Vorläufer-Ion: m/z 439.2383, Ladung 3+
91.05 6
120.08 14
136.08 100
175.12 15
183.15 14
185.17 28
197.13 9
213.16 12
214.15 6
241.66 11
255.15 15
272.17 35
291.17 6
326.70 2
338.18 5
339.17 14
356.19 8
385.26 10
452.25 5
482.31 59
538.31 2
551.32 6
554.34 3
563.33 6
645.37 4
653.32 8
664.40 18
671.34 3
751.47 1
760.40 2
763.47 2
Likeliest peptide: QINLSDYPIPR, very high, 99%
Mods: none | Elemental formula: C59H94N16O18 | Monoisotopic mass: 1314.6932 Da | Bond coverage: 7 of 10 | Protein: Transcription factor 20 (Tcf20, Q9EPQ8) | Residues: 862-872 | Protein's organism: Mus musculus
Ions assigned:
136.08,imm Y
175.12,y1
214.15,a2
241.66,y4(2+)
255.15,y2-17
272.17,y2
338.18,b3-18
339.17,b3-17
356.19,b3
385.26,y3
452.25,b4-17
482.31,y4
645.37,y5
653.32,b6-18
671.34,b6
760.40,y6
Looks chimeric with: LVLLFSGK, 2+, precursor 438.78. Ions: b2 213.16, y3 291.17, y5 551.32, y6 664.40, y7 763.47

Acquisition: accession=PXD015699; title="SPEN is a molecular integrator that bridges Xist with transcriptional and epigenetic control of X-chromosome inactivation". Organism(s): Mus musculus. Recorded for this sample: material: nuclear extract; extract: GFP-trap immunoprecipitate. Proteins were subjected to digestion with trypsin. Fragmentation by HCD; spectra measured on Q Exactive HF-X.